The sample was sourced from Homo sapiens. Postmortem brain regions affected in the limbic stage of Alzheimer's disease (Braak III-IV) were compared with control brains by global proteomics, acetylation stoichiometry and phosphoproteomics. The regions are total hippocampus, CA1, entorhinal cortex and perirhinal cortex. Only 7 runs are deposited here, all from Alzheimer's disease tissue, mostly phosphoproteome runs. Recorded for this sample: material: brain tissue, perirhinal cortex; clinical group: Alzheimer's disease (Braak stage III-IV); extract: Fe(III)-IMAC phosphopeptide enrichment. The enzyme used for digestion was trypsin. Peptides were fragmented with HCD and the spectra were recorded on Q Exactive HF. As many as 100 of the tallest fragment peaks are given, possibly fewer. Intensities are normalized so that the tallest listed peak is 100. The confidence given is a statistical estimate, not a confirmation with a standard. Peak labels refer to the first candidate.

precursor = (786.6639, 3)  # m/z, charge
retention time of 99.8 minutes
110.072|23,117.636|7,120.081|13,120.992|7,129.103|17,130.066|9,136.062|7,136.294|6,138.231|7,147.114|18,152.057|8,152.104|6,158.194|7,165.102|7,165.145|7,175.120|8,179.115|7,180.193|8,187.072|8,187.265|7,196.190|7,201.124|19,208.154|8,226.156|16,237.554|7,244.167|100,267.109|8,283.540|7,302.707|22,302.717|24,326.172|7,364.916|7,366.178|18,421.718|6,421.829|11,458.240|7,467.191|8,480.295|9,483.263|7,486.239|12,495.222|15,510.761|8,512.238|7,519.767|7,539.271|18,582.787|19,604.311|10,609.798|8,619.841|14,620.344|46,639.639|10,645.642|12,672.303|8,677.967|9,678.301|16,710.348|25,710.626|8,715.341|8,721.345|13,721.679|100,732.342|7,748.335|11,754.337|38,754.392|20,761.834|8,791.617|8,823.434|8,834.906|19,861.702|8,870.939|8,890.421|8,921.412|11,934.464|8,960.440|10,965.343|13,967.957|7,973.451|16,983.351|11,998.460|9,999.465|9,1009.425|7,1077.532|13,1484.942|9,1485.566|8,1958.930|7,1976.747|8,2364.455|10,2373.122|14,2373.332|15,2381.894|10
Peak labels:
147.11  y1 +K
244.17  y2 +P
480.30  y4 +HV
710.35  y6 +DD
823.43  y7 +I
710.63  y18^3
366.18  b3 +DLH
495.22  b4 +E
983.35  b8
129.10  y1-H2O
226.16  y2-H2O
934.46  y8-NH3
510.76  y9-H3PO4^2
1077.53  y10-H3PO4
539.27  y10-H3PO4^2
582.79  y11-H3PO4^2
965.34  b8-H2O
998.46  b9-H3PO4
201.12  a2
467.19  internal DDHV
110.07  imm. H
120.08  imm. F
999.47  b9-H3PO4+i
Call: DLHES(+79.97)SFSLSGS(+79.97)QIDDHVPK
Probability correct: 0.45
Not ruled out: DLHESS(+79.97)FSLSGS(+79.97)QIDDHVPK (confidence 0.30); DLHESSFS(+79.97)LSGS(+79.97)QIDDHVPK (confidence 0.20)
The site of the modification is ambiguous.
Source protein: Dihydropyrimidinase-related protein 5 (DPYSL5, Q9BPU6) | Organism: Homo sapiens | Observed mass: 2356.970 Da